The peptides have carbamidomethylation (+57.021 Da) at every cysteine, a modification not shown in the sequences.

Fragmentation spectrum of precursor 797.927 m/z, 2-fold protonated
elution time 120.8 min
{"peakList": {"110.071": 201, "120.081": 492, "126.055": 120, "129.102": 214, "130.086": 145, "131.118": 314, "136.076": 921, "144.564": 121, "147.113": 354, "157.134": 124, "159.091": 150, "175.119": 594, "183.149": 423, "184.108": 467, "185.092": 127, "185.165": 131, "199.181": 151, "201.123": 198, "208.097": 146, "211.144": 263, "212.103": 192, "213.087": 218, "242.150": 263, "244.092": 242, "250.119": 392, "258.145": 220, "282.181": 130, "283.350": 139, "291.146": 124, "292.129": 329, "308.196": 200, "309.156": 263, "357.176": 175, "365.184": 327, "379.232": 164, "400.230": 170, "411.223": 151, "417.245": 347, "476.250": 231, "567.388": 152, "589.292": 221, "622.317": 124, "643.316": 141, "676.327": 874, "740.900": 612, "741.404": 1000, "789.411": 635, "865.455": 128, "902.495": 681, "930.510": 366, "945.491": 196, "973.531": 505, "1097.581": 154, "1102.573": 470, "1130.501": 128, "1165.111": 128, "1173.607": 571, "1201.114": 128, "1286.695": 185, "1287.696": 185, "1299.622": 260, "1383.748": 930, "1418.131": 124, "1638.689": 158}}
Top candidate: NPPLAEALLSGDLER
Probability: 0.99
Modifications: none
Chemical formula: C69H115N19O24
Theoretical neutral mass: 1593.8362 Da
Cleavages seen: 12 of 14
From protein: Ubiquitin-like domain-containing protein (ddi2, A0A8C4NZQ8)
Residues: 189-203
Species: Dicentrarchus labrax
Neutral mass: 1593.839 Da
Residues the ladder does not order: G11-D12, L13-E14
Assignments:
m/z 175.119: y1
m/z 417.245: y3
m/z 589.292: y5
m/z 676.327: y6
m/z 789.411: y7
m/z 902.495: y8
m/z 973.531: y9
m/z 1102.573: y10
m/z 1173.607: y11
m/z 1286.695: y12
m/z 1383.748: y13
m/z 740.900: y14(2+)
m/z 212.103: b2
m/z 309.156: b3
m/z 622.317: b6
m/z 291.146: b3-H2O
m/z 292.129: b3-NH3
m/z 476.250: b5-NH3
m/z 184.108: a2
m/z 183.149: internal PL-CO
m/z 201.123: internal LS
m/z 211.144: internal PL
m/z 258.145: internal LSG
m/z 282.181: internal PLA
m/z 308.196: internal PPL
m/z 379.232: internal PPLA
m/z 411.223: internal PLAE
m/z 741.404: y14(2+) isotope
m/z 1287.696: y12 isotope

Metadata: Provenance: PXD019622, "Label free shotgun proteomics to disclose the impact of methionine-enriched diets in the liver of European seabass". The origin of the sample is Dicentrarchus labrax. Sample details: material: liver; time: 85 days of feeding. Proteins were cut into peptides with trypsin. Instrument = Q Exactive.